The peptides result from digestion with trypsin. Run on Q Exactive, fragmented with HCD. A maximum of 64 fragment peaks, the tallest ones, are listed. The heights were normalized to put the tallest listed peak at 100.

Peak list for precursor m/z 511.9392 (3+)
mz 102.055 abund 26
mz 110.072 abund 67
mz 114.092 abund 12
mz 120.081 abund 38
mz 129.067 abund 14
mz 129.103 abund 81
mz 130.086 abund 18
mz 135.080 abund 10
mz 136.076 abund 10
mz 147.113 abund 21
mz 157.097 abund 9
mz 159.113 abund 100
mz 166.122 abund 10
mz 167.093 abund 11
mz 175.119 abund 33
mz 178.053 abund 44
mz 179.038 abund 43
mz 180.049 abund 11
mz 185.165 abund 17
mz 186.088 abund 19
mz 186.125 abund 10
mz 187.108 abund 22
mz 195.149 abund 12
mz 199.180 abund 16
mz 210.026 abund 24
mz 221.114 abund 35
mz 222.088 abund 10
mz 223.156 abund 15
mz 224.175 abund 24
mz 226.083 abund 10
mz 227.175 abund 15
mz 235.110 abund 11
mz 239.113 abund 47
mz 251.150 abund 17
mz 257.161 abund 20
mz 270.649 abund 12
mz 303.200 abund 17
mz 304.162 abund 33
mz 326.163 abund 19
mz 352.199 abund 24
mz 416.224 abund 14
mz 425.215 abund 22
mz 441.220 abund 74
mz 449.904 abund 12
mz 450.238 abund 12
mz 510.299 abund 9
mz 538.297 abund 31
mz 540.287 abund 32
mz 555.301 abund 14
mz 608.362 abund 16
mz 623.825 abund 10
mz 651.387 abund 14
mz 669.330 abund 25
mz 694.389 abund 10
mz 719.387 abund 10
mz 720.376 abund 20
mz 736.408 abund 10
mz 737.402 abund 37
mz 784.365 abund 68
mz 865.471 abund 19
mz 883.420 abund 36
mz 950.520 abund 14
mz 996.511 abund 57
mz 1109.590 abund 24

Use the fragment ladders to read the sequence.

The precursor's neutral mass is 1532.796 Da, given m/z 511.9392 and charge 3+.

y-ion series, C-terminus onward, starting at 19.018 (water plus a proton):
y1 175.119: +156.101 = R
y2 304.162: +129.043 = E
y3 441.220: +137.058 = H
y4 540.287: +99.067 = V
y5 669.330: +129.043 = E
y6 784.365: +115.035 = D
y7 883.420: +99.055 = V
y8 996.511: +113.091 = L/I
y9 1109.590: +113.079 = L/I
Gap between the last y ion and the whole peptide (MH+): 424.21 = an open gap

b series, N-terminal residue first, counted from a proton (1.007):
b2 187.108: +186.101 = a gap that may be S + V (this step gives no order)
b4 425.215: +238.107 = a gap that may be H + T (this step gives no order)
b5 538.297: +113.082 = L/I
b6 651.387: +113.090 = L/I
b8 865.471: +214.084 = a gap that may be D + V (this step gives no order)

That gives [gap 186.101][gap 238.107]LLVDEVHER; these steps do not settle the rest. I and L are not distinguished.

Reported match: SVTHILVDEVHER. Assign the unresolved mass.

- SV: calculated 186.100, observed 186.101
- TH: calculated 238.107, observed 238.107
The whole peptide comes to 1532.795 Da, against 1532.796 measured.

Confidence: 99%
Ions assigned: 175.119: y(1), 304.162: y(2), 441.220: y(3), 221.114: y(3)(2+), 540.287: y(4), 270.649: y(4)(2+), 669.330: y(5), 784.365: y(6), 883.420: y(7), 996.511: y(8), 1109.590: y(9), 555.301: y(9)(2+), 623.825: y(10)(2+), 416.224: y(10)(3+), 449.904: y(11)(3+), 187.108: b(2), 425.215: b(4), 538.297: b(5), 651.387: b(6), 865.471: b(8), 326.163: y(5)-H2O(2+), 159.113: a(2), 199.180: int. IL-CO, 223.156: int. HI-CO, 227.175: int. IL, 239.113: int. TH, 251.150: int. HI, 352.199: int. THI, 102.055: immonium E, 110.072: immonium H, 450.238: y(11)(3+) 13C